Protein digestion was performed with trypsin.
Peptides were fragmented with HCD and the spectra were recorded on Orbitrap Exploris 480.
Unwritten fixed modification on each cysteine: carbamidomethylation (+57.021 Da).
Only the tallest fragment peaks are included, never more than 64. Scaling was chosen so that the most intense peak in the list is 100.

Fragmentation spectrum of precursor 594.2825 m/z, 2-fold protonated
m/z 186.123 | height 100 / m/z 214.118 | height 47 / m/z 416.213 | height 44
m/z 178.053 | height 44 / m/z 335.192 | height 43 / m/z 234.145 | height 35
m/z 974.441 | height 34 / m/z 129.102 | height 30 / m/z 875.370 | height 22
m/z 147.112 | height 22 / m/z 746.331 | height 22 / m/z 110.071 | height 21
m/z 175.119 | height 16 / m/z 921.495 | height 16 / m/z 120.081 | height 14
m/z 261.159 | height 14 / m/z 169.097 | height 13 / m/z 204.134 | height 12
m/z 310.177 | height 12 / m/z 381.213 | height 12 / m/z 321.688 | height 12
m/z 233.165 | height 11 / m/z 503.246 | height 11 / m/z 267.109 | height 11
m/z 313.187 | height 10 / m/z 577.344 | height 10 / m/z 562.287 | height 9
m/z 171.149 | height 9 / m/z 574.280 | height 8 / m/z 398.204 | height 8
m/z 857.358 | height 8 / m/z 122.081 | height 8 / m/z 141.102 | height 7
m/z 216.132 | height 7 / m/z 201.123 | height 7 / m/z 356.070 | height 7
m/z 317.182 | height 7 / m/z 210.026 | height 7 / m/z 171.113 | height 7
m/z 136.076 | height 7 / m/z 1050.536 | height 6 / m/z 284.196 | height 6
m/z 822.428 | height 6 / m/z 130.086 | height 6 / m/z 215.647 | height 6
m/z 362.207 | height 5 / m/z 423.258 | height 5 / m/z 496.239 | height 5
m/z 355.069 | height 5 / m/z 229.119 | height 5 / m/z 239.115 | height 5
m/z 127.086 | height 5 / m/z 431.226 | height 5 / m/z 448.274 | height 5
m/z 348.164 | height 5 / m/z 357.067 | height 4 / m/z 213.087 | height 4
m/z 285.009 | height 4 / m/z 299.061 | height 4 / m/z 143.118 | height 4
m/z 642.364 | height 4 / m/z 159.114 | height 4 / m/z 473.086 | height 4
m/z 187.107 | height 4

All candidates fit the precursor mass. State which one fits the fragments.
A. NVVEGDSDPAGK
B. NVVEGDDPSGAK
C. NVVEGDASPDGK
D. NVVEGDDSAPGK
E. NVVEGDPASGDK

NVVEGDASPDGK, labeled C.

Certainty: very high
Interpreted peaks: 147.112 is y1 | 204.134 is y2 | 416.213 is y4 | 503.246 is y5 | 574.280 is y6 | 746.331 is y8 | 875.370 is y9 | 974.441 is y10 | 214.118 is b2 | 313.187 is b3 | 129.102 is y1-18 | 130.086 is y1-17 | 187.107 is y2-17 | 398.204 is y4-18 | 857.358 is y9-18 | 186.123 is a2 | 201.123 is int. VE-28 | 213.087 is int. PD | 229.119 is int. VE